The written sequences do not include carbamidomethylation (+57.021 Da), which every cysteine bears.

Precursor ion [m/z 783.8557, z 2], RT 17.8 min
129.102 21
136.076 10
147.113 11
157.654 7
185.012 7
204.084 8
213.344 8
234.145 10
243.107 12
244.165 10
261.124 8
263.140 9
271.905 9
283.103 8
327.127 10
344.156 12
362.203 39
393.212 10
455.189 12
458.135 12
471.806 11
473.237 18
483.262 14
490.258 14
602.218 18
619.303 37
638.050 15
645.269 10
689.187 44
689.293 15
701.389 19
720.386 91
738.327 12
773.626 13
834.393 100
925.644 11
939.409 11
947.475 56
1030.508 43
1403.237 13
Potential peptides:
#1 ETNQM[+15.9949]LSQEQQSK, probability 99%
Mods: oxidation on M5
Molecular formula: C61H103N19O27S
Calculated monoisotopic mass: 1565.6992 Da
Precursor error: -1.5 ppm
Share of listed intensity explained: 53%
Cleavages seen: 7 of 12
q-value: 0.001
Protein: Integrin alpha second immunoglobulin-like domain-containing protein (MEDL_62663, A0A8S3V8N9)
Protein positions: 938-950
Species: Mytilus edulis
Observed mass: 1565.697 Da
Identified fragments: 129.102 [y1-H2O] | 147.113 [y1] | 234.145 [y2] | 243.107 [int(NQ)] | 261.124 [int(M[+15.9949]L)] | 327.127 [b3-H2O] | 344.156 [int(TNQ)] | 362.203 [y3] | 455.189 [b4-H2O] | 473.237 [y4-NH3] | 490.258 [y4] | 602.218 [b5-H2O] | 619.303 [y5] | 834.393 [y7] | 947.475 [y8] | 1030.508 [y9-CH4SO]

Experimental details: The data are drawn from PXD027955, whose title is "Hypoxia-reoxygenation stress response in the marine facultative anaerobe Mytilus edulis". The sample under study is from Mytilus edulis. Recorded for this sample: material: digestive gland mitochondria; extract: phosphoprotein enrichment; treatment: hypoxia-reoxygenation (10 min anoxia, 15 min reoxygenation). Proteins were proteolysed with trypsin. Run on Q Exactive.